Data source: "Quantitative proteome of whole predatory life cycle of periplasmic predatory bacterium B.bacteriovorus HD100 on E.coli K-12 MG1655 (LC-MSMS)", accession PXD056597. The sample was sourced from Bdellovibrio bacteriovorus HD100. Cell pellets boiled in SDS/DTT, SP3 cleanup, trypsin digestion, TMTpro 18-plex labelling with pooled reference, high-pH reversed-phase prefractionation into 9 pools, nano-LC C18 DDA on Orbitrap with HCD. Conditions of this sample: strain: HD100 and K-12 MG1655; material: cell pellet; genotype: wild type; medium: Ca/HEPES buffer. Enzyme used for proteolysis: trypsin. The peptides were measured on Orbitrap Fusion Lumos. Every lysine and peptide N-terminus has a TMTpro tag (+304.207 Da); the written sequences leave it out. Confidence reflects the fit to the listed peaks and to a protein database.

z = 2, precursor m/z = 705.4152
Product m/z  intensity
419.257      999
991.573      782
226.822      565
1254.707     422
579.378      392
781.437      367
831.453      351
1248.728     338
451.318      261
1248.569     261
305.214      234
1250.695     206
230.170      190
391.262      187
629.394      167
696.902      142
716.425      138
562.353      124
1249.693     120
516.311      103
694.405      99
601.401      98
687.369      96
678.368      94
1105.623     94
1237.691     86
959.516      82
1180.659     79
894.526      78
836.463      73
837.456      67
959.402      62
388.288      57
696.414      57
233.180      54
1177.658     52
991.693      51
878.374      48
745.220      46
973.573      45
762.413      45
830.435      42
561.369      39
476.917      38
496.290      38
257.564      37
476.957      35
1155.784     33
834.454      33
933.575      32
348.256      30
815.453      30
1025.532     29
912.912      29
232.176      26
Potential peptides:
1. NPLSDQK 0.99
Mods: only the fixed ones
Elemental formula: C49[13C]14H106N12[15N]4O19
Calculated monoisotopic mass: 1408.8171 Da
Error: -0.9 ppm
Intensity explained: 57%
Bonds covered: 6 of 6
From protein: RNA polymerase sigma-54 factor (rpoN, Q6MPK9)
Taxon: Bdellovibrio bacteriovorus
Precursor neutral mass: 1408.816 Da
Identified fragments:
305.214,intact tag
391.262,a1
419.257,b1
451.318,y1
496.290,y6(2+)
516.311,b2
561.369,y2-H2O
562.353,y2-NH3
579.378,y2
601.401,a3
629.394,b3
694.405,y3
696.414,precursor-H2O(2+)
696.902,precursor-NH3(2+)
716.425,b4
781.437,y4
831.453,b5
894.526,y5
959.516,b6
991.573,y6